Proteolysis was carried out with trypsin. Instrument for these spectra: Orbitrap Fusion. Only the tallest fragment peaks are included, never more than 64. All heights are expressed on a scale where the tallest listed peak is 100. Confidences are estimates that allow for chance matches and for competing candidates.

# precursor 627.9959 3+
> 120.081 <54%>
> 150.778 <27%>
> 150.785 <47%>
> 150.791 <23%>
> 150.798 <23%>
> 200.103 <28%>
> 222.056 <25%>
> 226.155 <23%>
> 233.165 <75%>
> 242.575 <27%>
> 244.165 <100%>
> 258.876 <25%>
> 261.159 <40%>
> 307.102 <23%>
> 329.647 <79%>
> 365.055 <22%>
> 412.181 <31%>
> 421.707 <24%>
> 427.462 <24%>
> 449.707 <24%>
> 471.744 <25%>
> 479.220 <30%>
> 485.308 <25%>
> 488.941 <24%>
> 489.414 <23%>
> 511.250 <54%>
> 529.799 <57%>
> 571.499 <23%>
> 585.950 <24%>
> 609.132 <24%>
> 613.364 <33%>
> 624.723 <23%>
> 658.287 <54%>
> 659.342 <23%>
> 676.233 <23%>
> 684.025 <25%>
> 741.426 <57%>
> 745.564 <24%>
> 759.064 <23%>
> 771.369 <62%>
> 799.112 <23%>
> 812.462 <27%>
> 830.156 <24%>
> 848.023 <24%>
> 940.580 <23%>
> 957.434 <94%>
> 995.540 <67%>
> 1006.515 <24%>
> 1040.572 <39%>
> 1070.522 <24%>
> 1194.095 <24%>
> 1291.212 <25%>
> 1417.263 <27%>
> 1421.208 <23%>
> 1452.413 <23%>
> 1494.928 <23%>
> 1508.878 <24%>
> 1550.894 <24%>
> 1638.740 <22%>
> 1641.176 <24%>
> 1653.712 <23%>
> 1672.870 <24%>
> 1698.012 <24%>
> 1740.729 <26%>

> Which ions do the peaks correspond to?
244.165 → y2 +PK
485.308 → y5 +AGL
613.364 → y6 +Q
741.426 → y7 +Q
812.462 → y8 +A
1040.572 → y10 +DL
412.181 → b5
511.250 → b6 +V
658.287 → b7 +M(+15.99)
771.369 → b8 +L
957.434 → b10 +AD
1070.522 → b11 +L
226.155 → y2-H2O
1006.515 → b11-CH4SO
200.103 → internal GAA

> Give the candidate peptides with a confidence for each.
1) DPGAAVM(+15.99)LADLAQQAGLPK	95%

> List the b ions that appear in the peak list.
b5, b6, b7, b8, b10 and b11.

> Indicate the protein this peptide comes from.
methylmalonate-semialdehyde dehydrogenase (CoA acylating) (CHLRE_16g675650v5, A8J3L9), residues 210 to 228.

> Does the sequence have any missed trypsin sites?
Missed cleavages: none.

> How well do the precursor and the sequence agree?
Calculated m/z 627.9961 implies an error of -0.4 ppm.